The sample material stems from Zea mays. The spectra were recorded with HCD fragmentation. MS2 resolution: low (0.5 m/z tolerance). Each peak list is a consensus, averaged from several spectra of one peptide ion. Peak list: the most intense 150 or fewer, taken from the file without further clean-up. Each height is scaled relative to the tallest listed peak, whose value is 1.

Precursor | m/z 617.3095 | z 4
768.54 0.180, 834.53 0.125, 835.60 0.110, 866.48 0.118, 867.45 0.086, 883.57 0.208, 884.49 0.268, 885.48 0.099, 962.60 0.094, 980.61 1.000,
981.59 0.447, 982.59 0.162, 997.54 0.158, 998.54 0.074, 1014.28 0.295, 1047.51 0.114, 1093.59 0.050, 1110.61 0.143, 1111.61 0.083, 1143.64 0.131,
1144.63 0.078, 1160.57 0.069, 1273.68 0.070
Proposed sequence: NVIIWGNHSSSQYPDVNHATVK
Confidence in the match: 90%
Modifications: none
Molecular formula: C109H164N32O34
Calculated mass: 2465.2088 Da
Matched intensity: 63%
Backbone bonds with an ion: 6 of 21
Residues whose order the peaks leave open: N1-I4, W5-Q12, V16-V21
Fragment ions:
y7+ 768.54
y8-NH3+ 866.48
y8+ 883.57
y9-H2O+ 962.60
y9+ 980.61
y9+ iso1 981.59
y18++ 1014.28
y10+ 1143.64
y10+ iso1 1144.63
b21++ 1160.57